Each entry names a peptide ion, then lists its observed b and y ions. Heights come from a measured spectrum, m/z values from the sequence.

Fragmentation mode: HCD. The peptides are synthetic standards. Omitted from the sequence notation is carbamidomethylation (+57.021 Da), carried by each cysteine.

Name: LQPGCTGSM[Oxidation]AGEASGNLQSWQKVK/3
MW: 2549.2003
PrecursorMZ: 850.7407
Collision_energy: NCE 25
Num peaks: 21
147.1128 2 y1
242.1499 44 b2
246.1812 1 y2
374.2762 1 y3
452.2560 1 y7++
502.3347 2 y4
508.7980 1 y8++
637.8462 1 y11++
766.3968 2 y14++
775.4461 1 y6
801.9153 1 y15++
875.4330 1 y16++
918.9491 2 y17++
947.4598 5 y18++
997.9836 8 y19++
1077.9990 4 y20++
1106.5096 4 y21++
1155.0361 100 y22++
1187.6531 1 y10
1274.6852 1 y11
1345.7223 1 y12

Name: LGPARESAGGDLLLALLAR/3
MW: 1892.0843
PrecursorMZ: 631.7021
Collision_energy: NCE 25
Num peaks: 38
171.1128 3 b2
175.1190 4 y1
246.1561 13 y2
328.7263 8 y6++
359.2401 23 y3
385.2683 5 y7++
391.7114 1 b8++
420.2221 1 b9++
441.8104 2 y8++
448.7329 1 b10++
472.3242 40 y4
495.3038 1 b5
506.2463 58 b11++
543.3613 93 y5
562.7884 87 b12++
619.3304 65 b13++
624.3464 1 b6
656.4454 100 y6
675.8724 23 b14++
711.3784 21 b7
711.3910 21 b15++
767.9330 6 b16++
769.5294 34 y7
777.9517 1 y15++
782.4155 3 b8
824.4750 2 b17++
839.4370 2 b9
859.9936 1 b18++
861.9967 7 y17++
882.6135 4 y8
890.5074 6 y18++
896.4584 2 b10
997.6404 1 y9
1011.4854 18 b11
1054.6619 1 y10
1111.6833 1 y11
1124.5695 19 b12
1237.6536 9 b13

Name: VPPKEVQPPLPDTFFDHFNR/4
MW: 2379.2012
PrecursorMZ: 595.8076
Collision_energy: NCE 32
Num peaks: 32
175.1190 5 y1
197.1284 20 b2
287.1483 6 y4++
289.1619 5 y2
344.6617 2 y5++
389.7265 3 b7++
418.1959 4 y6++
432.5316 11 y10+++
436.2303 10 y3
438.2529 7 b8++
486.7793 4 b9++
491.7301 4 y7++
502.5772 3 y12+++
534.9282 49 y13+++
542.2540 21 y8++
551.3188 6 b5
573.2892 28 y4
599.7675 8 y9++
648.2938 100 y10++
650.3872 5 b6
688.3162 13 y5
704.8359 11 y11++
728.7006 8 y18+++
753.3622 16 y12++
761.0515 4 y19+++
778.4457 21 b7
801.8886 82 y13++
835.3846 18 y6
982.4530 7 y7
1083.5006 10 y8
1198.5276 4 y9
1295.5803 18 y10

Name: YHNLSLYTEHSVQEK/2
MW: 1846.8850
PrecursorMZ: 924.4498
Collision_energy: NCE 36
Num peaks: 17
147.1128 6 y1
276.1554 5 y2
301.1295 100 b2
404.2140 6 y3
415.1725 44 b3
528.2565 8 b4
590.3144 16 y5
615.2885 5 b5
727.3734 12 y6
728.3726 8 b6
957.4636 10 y8
1120.5270 8 y9
1121.5262 7 b9
1233.6110 4 y10
1320.6431 8 y11
1433.7271 5 y12
1547.7700 7 y13

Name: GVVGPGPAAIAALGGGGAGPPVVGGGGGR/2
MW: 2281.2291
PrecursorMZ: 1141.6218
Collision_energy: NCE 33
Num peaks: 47
157.0972 7 b2
175.1190 6 y1
232.1404 4 y2
256.1656 7 b3
289.1619 6 y3
313.1870 7 b4
346.1833 9 y4
403.2048 15 y5
410.2398 6 b5
460.2263 68 y6
467.2613 10 b6
559.2947 36 y7
564.3140 28 b7
635.3511 24 b8
658.3631 2 y8
706.3882 28 b9
732.3893 1 y19++
755.4158 9 y9
819.4723 23 b10
852.4686 36 y10
890.5094 7 b11
908.4948 2 y23++
909.4901 34 y11
937.0056 1 y24++
961.5466 5 b12
980.5272 10 y12
985.5320 14 y25++
1014.0427 11 y26++
1037.5487 12 y13
1063.5769 2 y27++
1074.6306 4 b13
1094.5702 15 y14
1131.6521 1 b14
1151.5916 28 y15
1208.6130 100 y16
1245.6949 1 b16
1321.6971 44 y17
1373.7535 1 b18
1392.7343 46 y18
1430.7750 1 b19
1463.7714 73 y19
1576.8555 26 y20
1647.8926 15 y21
1718.9297 3 y22
1815.9824 9 y23
1873.0039 4 y24
1970.0566 2 y25

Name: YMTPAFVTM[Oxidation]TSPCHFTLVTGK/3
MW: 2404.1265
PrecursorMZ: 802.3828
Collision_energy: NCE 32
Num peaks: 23
147.1128 53 y1
204.1343 46 y2
295.1111 100 b2
305.1819 85 y3
396.1588 31 b3
404.2504 15 y4
517.3344 14 y5
580.3000 30 y10++
618.3821 30 y6
674.3399 11 y12++
747.8576 24 y13++
765.4505 17 y7
798.3815 54 y14++
847.9156 21 y15++
921.4499 29 y16++
956.9684 28 y17++
1005.4948 44 y18++
1056.0187 16 y19++
1062.5400 17 y9
1159.5929 44 y10
1246.6249 31 y11
1347.6726 23 y12
1595.7556 13 y14

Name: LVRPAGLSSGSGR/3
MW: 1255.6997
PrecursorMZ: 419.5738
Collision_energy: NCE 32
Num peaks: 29
160.0899 1 y3++
175.1190 10 y1
185.1341 1 b3++
188.6006 1 y4++
213.1598 3 b2
232.1166 3 y5++
232.1404 5 y2
233.6604 1 b4++
269.1790 1 b5++
275.6326 1 y6++
297.6897 3 b6++
319.1725 14 y3
354.2318 2 b7++
369.2609 14 b3
376.1939 63 y4
397.7478 2 b8++
444.7303 1 y10++
463.2259 61 y5
466.3136 1 b4
522.7809 15 y11++
537.3508 5 b5
550.2579 62 y6
572.3151 12 y12++
594.3722 100 b6
707.4563 26 b7
720.3635 1 y8
791.4006 1 y9
794.4883 4 b8
888.4534 2 y10